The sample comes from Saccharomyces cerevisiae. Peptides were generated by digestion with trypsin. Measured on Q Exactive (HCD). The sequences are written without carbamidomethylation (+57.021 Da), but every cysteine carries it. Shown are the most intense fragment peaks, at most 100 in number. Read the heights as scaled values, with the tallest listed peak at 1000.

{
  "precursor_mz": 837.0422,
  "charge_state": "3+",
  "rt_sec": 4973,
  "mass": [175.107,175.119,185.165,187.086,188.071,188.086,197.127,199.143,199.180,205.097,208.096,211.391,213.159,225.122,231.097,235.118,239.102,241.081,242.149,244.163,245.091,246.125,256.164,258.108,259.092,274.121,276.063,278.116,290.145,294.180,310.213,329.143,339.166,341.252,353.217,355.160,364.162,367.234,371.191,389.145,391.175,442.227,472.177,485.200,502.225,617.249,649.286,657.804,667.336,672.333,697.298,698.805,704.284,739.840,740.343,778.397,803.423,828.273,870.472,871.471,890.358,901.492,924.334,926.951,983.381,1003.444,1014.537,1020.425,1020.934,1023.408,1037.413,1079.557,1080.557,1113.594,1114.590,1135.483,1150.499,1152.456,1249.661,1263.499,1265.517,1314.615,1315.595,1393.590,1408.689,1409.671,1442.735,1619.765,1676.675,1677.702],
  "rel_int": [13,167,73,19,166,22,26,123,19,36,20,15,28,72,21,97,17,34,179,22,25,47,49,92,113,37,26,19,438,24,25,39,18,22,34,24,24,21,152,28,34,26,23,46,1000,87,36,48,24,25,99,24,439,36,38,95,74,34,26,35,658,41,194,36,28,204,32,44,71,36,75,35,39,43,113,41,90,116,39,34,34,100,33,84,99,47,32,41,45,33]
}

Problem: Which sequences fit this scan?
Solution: IQEVPHEGPMCDLLWSDPDDR (confidence 99%)

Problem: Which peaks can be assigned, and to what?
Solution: 175.119 is y1; 197.127 is internal VP; 225.122 is b2-NH3; 235.118 is internal PH; 242.149 is b2; 258.108 is internal QE; 276.063 is internal CD; 290.145 is y2; 364.162 is internal PHE; 371.191 is b3; 389.145 is internal CDL; 485.200 is y4-NH3; 502.225 is y4; 617.249 is y5; 697.298 is b12(2+); 704.284 is y6; 890.358 is y7; 1003.444 is y8; 1020.425 is y17(2+); 1020.934 is y17(2+)+i; 1393.590 is b12; 1619.765 is b14; 1676.675 is y14

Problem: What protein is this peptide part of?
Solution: Serine/threonine-protein phosphatase PP2A-1 catalytic subunit (PPH21, P23594), residues 246 to 266; it is shared, with other genes numbering 1.

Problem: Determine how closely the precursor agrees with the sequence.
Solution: By calculation the m/z is 837.0423, which means an error of -0.1 ppm.

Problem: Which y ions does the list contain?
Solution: y1, y2, y4, y5, y6, y7, y8, y14 and y17.